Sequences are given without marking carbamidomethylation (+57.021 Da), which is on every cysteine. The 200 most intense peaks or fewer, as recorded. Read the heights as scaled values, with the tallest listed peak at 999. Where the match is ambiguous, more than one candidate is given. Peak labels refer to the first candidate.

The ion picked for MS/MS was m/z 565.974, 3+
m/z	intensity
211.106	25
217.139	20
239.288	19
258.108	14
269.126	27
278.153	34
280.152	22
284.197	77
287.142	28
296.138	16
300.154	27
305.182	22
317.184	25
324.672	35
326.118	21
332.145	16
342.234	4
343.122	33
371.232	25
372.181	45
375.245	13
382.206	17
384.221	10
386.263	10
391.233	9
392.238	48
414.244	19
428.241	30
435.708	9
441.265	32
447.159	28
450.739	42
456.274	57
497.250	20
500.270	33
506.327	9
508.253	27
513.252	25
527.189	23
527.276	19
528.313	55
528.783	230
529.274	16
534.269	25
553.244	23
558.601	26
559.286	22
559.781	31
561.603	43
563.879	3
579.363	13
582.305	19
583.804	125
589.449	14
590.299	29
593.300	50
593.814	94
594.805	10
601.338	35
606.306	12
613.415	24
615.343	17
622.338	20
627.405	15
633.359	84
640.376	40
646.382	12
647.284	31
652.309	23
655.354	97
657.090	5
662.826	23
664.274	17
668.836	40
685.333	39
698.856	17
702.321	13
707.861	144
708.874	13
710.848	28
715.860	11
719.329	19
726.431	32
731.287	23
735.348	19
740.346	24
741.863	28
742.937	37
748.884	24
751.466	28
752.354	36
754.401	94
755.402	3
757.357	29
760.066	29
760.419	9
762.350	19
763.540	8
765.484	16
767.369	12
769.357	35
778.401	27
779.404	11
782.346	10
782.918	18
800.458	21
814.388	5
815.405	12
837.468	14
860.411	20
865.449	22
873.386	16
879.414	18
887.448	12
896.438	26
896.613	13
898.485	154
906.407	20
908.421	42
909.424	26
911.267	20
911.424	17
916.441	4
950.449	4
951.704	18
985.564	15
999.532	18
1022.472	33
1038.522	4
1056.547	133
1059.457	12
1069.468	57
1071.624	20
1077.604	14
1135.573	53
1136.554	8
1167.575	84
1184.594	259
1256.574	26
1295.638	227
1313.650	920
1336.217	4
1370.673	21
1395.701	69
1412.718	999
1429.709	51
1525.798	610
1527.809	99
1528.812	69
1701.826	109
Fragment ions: int EQ (258.108) | y_2 (278.153) | b_3 (284.197) | y_5++ (317.184) | y_3 (391.233) | y_8++ (500.270) | int HQEL (508.253) | y_9++ (528.783) | y_10-H2O++ (583.804) | y_5-H2O (615.343) | y_5 (633.359) | b_6 (640.376) | y_13-H2O++ (754.401) | y_7 (898.485) | y_8 (999.532) | y_9-H2O (1038.522) | y_9 (1056.547) | y_10-NH3 (1167.575) | y_10 (1184.594) | y_11-H2O (1295.638) | y_11 (1313.650) | y_12-NH3 (1395.701) | y_12 (1412.718) | y_13 (1525.798)
Putative peptide: GLIVEQGTHQELLMK 0.99
Mods: none; Theoretical neutral mass: 1694.9025 Da; Explained intensity: 56%; Bond coverage: 10 of 14; Source protein: ABC-type multidrug transport system, ATPase and permease component (SAMN05444388_102198, A0A1M5IPG6); Protein positions: 553-567

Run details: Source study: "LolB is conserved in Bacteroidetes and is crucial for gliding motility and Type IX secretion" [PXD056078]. The sample was prepared from Flavobacterium johnsoniae. Protease used: trypsin. Instrument = timsTOF Pro.